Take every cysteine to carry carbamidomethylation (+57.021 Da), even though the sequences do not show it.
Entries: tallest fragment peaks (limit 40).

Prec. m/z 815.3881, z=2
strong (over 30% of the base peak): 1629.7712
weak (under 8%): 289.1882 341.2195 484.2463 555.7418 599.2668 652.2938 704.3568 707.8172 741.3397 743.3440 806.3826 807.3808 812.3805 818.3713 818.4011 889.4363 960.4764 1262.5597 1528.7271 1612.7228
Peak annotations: y3 289.1882; b5 484.2463; b6 599.2668; b7-H2O 652.2938; y8 704.3568; y16-NH3++ 707.8172; b8 741.3397; precursor-H2O++ 806.3826; b9 812.3805; y9 818.4011; y10 889.4363; y11 960.4764; y17 1528.7271; precursor 1629.7712
Top hit: TPGLDDAAANGGSVDAAK (probable, 90%)
PTMs: none
Elemental formula: C66H108N20O28
Theoretical neutral mass: 1628.7642 Da
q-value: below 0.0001
Protein: Helix-turn-helix DNA-binding protein RodZ (rodZ, A0A0H3C4V7)
Neutral mass: 1628.762 Da
Order not fixed by the main ion series: P2-D5, G11-D15, A16-K18

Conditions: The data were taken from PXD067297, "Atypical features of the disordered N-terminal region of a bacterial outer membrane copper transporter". organism=Caulobacter vibrioides NA1000. The sample: strain: NA1000; medium: PYE. Protease used: trypsin. Recorded on timsTOF Pro.